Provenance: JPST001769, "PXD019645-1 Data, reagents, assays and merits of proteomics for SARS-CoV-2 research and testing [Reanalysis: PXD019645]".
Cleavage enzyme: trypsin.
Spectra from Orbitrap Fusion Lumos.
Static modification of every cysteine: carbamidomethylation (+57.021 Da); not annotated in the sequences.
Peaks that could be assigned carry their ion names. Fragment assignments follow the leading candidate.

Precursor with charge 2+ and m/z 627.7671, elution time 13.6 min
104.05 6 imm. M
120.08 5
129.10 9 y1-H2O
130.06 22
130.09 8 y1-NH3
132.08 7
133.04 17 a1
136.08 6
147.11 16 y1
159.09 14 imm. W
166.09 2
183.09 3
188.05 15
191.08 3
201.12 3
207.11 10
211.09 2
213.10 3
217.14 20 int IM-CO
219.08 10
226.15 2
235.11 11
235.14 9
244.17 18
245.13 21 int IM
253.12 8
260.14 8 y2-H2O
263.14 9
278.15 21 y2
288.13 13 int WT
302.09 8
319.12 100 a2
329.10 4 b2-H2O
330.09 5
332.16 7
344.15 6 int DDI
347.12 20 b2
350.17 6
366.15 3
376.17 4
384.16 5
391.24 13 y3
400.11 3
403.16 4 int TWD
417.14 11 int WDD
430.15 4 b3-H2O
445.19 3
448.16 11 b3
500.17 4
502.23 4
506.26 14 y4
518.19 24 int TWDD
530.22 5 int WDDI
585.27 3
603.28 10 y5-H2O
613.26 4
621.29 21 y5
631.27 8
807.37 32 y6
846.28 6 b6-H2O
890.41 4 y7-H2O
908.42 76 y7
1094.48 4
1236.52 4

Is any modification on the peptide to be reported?
No modifications to list.

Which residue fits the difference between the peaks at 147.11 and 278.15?
Between the peaks lies a gap of 131.04, matching methionine (M), for which the residue mass is 131.04.

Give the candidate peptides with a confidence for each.
CWTWDDIMK
Confidence: firm
Other possibilities: nothing close

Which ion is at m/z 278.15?
m/z 278.15 is identified as y2, representing the last 2 residues (MK), charge 1+.

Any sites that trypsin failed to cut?
None.

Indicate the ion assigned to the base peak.
m/z 319.12 is labelled a2, which refers to the first 2 residues (CW), charge 1+, minus CO.

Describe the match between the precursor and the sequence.
The error is -1.0 ppm, given a calculated m/z of 627.7677.